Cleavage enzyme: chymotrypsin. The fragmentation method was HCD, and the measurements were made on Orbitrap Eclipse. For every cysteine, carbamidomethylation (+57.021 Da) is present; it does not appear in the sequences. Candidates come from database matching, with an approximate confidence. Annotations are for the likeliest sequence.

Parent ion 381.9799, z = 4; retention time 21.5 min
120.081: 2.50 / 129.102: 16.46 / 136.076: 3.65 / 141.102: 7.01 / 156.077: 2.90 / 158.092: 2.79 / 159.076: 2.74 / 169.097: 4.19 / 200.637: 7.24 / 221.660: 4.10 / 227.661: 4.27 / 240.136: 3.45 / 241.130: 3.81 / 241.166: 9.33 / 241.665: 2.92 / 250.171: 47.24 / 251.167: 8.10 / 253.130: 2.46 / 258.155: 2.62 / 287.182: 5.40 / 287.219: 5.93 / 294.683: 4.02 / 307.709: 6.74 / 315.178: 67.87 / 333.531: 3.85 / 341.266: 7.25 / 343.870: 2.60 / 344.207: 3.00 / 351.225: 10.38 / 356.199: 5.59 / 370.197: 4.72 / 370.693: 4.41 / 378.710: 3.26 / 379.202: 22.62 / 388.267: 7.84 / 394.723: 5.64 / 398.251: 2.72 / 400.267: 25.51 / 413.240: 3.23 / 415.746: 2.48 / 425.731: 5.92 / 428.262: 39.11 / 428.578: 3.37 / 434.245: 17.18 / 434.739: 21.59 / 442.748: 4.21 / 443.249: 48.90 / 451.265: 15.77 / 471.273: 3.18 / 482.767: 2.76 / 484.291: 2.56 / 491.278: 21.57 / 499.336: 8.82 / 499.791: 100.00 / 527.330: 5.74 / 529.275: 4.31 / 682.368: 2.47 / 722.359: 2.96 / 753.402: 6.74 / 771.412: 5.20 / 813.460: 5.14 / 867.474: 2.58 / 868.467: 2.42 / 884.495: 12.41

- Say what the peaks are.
  int. PA-28 = 141.102, b(3)(2+) = 158.092, b(2) = 159.076, int. PA = 169.097, int. TR = 258.155, a(3) = 287.182, b(3) = 315.178, y(8)(3+) = 333.531, y(5)(2+) = 351.225, a(4) = 400.267, y(6)(2+) = 415.746, b(4) = 428.262, y(7)-17(2+) = 442.748, y(7)(2+) = 451.265, y(8)-17(2+) = 491.278, a(5) = 499.336, y(8)(2+) = 499.791, b(5) = 527.330, y(6)-17 = 813.460, y(7)-17 = 884.495

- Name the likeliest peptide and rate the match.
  {"GTRLVPAERREKL": "99%"}

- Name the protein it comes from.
  Caveolae-associated protein 1 (CAVIN1, Q6NZI2), residues 278 to 290.

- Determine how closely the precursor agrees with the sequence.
  Using the theoretical m/z of 381.9797, one obtains an error of +0.6 ppm.